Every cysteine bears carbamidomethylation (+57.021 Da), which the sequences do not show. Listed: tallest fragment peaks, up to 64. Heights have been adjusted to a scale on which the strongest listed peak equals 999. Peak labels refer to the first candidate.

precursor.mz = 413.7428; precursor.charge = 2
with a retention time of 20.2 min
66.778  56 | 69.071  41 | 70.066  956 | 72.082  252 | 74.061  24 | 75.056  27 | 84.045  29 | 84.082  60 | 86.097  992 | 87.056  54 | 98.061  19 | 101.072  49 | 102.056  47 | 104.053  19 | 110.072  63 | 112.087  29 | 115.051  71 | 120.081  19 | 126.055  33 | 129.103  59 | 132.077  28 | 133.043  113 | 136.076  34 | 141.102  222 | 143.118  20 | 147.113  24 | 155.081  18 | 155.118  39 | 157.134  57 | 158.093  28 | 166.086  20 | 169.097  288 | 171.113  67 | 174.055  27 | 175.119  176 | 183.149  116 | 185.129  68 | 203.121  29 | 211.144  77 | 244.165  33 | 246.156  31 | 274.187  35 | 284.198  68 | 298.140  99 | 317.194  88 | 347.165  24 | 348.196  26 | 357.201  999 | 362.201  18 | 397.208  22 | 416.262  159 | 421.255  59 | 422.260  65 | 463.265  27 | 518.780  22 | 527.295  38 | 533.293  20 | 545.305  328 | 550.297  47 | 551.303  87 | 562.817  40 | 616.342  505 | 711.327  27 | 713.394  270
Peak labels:
* 175.119 = y1+
* 246.156 = y2+
* 317.194 = y3+
* 416.262 = y4+
* 545.305 = y5+
* 616.342 = y6+
* 713.394 = y7+
* 357.201 = y7++
* 211.144 = b2+
* 158.093 = y1-NH3+
* 527.295 = y5-H2O+
* 348.196 = y7-H2O++
* 183.149 = a2+
* 141.102 = int. PA-CO
* 143.118 = int. VA-CO
* 169.097 = int. PA
* 171.113 = int. VA
* 298.140 = int. PAE
* 397.208 = int. PAEV
* 70.066 = P immonium
* 72.082 = V immonium
* 84.045 = E-H2O immonium
* 86.097 = L/I immonium
* 102.056 = E immonium
* 112.087 = R-NH3 immonium
Best hit: IPAEVAAR [0.99]
PTMs: none
Intensity explained: 78%
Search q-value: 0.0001
Protein match: 4-hydroxybenzoyl-CoA thioesterase (Pden_0682, A1AZV0)
Taxon: Paracoccus denitrificans
Precursor neutral mass: 825.471 Da
Order not shown by the fragments: none

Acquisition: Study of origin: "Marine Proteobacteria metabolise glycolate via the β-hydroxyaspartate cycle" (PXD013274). The material is from Paracoccus denitrificans PD1222. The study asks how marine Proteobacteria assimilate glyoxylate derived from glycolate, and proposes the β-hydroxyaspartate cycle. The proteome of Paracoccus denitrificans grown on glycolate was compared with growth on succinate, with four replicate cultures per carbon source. Sample conditions: strain: PD1222; material: cells; time: mid-exponential phase; extract: SDS lysate, tryptic peptides (SP3). Digestion protease: trypsin. Spectra from Q Exactive.